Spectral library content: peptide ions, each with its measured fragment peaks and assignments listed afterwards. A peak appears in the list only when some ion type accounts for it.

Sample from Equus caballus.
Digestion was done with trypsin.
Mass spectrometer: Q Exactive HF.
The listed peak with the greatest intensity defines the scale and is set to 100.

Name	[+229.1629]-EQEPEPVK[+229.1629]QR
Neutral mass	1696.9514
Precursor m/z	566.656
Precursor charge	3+
mass/charge, rel. int. (%), ion
112.087, 5, imm R-NH3
158.092, 5, y1-NH3
175.119, 42, y1
199.108, 6, EP-CO internal
227.102, 13, EP internal
230.170, 54, cleaved tag
240.098, 7, QE-H2O internal
258.108, 7, QE internal
303.177, 5, y2
331.217, 10, a1
359.212, 29, b1
420.268, 9, y5-NH3²⁺
428.782, 100, y5²⁺
459.276, 12, a2
487.271, 36, b2
541.830, 65, y7²⁺
560.653, 6, precursor-H2O³⁺
560.987, 8, precursor-NH3³⁺
588.319, 29, a3
616.313, 93, b3
643.408, 14, y3-NH3
660.435, 6, y3
661.868, 8, y9-NH3²⁺
670.380, 14, y9²⁺
698.393, 5, b8²⁺
713.366, 7, b4
742.478, 5, y4-NH3
814.415, 18, a5
839.530, 16, y5-NH3
842.409, 45, b5
856.556, 28, y5
985.602, 5, y6
1082.654, 19, y7
Probability: 99%

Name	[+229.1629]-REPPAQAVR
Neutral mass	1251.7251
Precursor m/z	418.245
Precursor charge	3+
mass/charge, rel. int. (%), ion
112.087, 20, imm R-NH3
158.092, 31, y1-NH3
175.119, 100, y1
193.639, 54, b1²⁺
230.170, 32, cleaved tag
257.161, 8, y2-NH3
258.161, 29, b2²⁺
274.187, 9, y2
297.155, 7, PAQ internal
306.687, 18, b3²⁺
321.190, 7, y6²⁺
345.225, 22, y3
355.212, 8, b4²⁺
368.193, 7, PAQA internal
369.717, 10, y7²⁺
390.732, 18, b5²⁺
454.761, 48, b6²⁺
456.257, 12, y4-NH3
473.283, 32, y4
490.280, 16, b7²⁺
498.287, 77, b2-NH3
544.320, 37, y5
595.340, 16, b3-NH3
641.372, 40, y6
721.397, 9, y7-NH3
738.425, 59, y7
Probability: 99%

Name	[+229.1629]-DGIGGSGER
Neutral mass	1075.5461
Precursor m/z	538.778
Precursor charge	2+
mass/charge, rel. int. (%), ion
112.087, 20, imm R-NH3
158.092, 26, y1-NH3
159.076, 6, GE-CO internal
175.119, 83, y1
187.071, 14, GE internal
230.170, 41, cleaved tag
287.135, 7, y2-NH3
344.156, 10, y3-NH3
345.197, 39, b1
361.181, 5, y3
374.224, 4, a2
402.219, 25, b2
431.187, 5, y4-NH3
448.214, 4, y4
487.308, 21, a3
488.208, 6, y5-NH3
505.236, 8, y5
515.303, 29, b3
529.775, 21, precursor-H2O²⁺
545.231, 8, y6-NH3
562.258, 20, y6
572.324, 18, b4
629.346, 25, b5
675.340, 8, y7
688.383, 14, a6
698.366, 6, b6-H2O
714.353, 5, y8-H2O
715.336, 5, y8-NH3
716.377, 18, b6
732.363, 100, y8
755.387, 5, b7-H2O
773.396, 24, b7
Probability: 99%

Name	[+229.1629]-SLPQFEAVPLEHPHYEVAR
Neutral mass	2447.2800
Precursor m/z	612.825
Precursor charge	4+
mass/charge, rel. int. (%), ion
110.072, 51, imm H
120.081, 98, imm F
175.119, 17, y1
183.149, 17, LP-CO internal
201.087, 7, EA internal
211.144, 14, LP internal
226.118, 11, PQ internal
230.170, 9, cleaved tag
235.119, 18, HP internal
249.098, 6, EH-H2O internal
249.123, 9, FE-CO internal
267.108, 11, EH internal
277.118, 26, FE internal
317.202, 19, b1
340.186, 15, PLE internal
345.223, 6, y3
348.155, 11, FEA internal
372.176, 9, HPH internal
380.192, 5, LEH internal
387.698, 6, y6²⁺
402.291, 12, a2
430.286, 100, b2
436.224, 11, y7²⁺
474.266, 5, y4
477.245, 11, PLEH internal
495.748, 8, y8-H2O²⁺
504.754, 7, y8²⁺
527.338, 5, b3
625.816, 6, y10²⁺
627.402, 11, a4
637.329, 15, y5
655.397, 78, b4
674.343, 33, y11²⁺
774.388, 14, y6
802.466, 9, b5
871.441, 90, y7
931.508, 9, b6
1002.545, 8, b7
1008.500, 15, y8
1137.544, 8, y9
1250.627, 4, y10
1347.680, 16, y11
Probability: 99%

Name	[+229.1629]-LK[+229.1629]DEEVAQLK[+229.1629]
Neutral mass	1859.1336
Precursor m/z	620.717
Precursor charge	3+
mass/charge, rel. int. (%), ion
200.103, 5, AQ internal
230.170, 84, cleaved tag
315.259, 7, a1
343.254, 12, b1
350.760, 7, b2²⁺
376.275, 73, y1
408.273, 80, b3²⁺
472.794, 25, b4²⁺
489.359, 43, y2
537.315, 100, b5²⁺
586.849, 41, b6²⁺
600.392, 10, y3-NH3
614.715, 9, precursor-H2O³⁺
615.043, 15, precursor-NH3³⁺
617.418, 31, y3
622.368, 35, b7²⁺
686.397, 40, b8²⁺
688.455, 52, y4
742.939, 6, b9²⁺
759.450, 11, y9²⁺
787.523, 17, y5
815.539, 10, b3
916.567, 10, y6
1045.613, 17, y7
1073.623, 13, b5
1160.637, 5, y8
1172.692, 9, b6
1243.729, 8, b7
1371.789, 5, b8
Probability: 99%

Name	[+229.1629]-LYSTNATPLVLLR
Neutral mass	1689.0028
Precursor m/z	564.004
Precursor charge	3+
mass/charge, rel. int. (%), ion
136.076, 13, imm Y
158.092, 6, y1-NH3
173.092, 2, AT internal
175.119, 24, y1
183.149, 22, PL-CO internal
185.165, 3, LV-CO internal
186.087, 3, NA internal
198.087, 4, TN-H2O internal
199.180, 4, LL-CO internal
211.144, 27, PL internal
213.159, 6, LV internal
216.098, 4, TN internal
227.175, 3, LL internal
230.170, 13, cleaved tag
271.176, 8, y2-NH3
288.203, 5, y2
310.212, 21, PLV internal
315.259, 6, a1
326.243, 3, LVL internal
343.254, 28, b1
355.749, 9, y6²⁺
384.259, 6, y3-NH3
401.287, 13, y3
423.296, 8, PLVL internal
478.322, 4, a2
483.328, 2, y4-NH3
500.355, 31, y4
506.317, 30, b2
575.338, 11, b3-H2O
593.349, 27, b3
613.439, 26, y5
666.401, 6, a4
676.386, 20, b4-H2O
693.463, 5, y6-NH3
694.397, 23, b4
710.492, 100, y6
780.445, 8, a5
790.429, 4, b5-H2O
808.440, 45, b5
811.540, 7, y7
851.482, 7, a6
879.476, 16, b6
882.576, 4, y8
Probability: 99%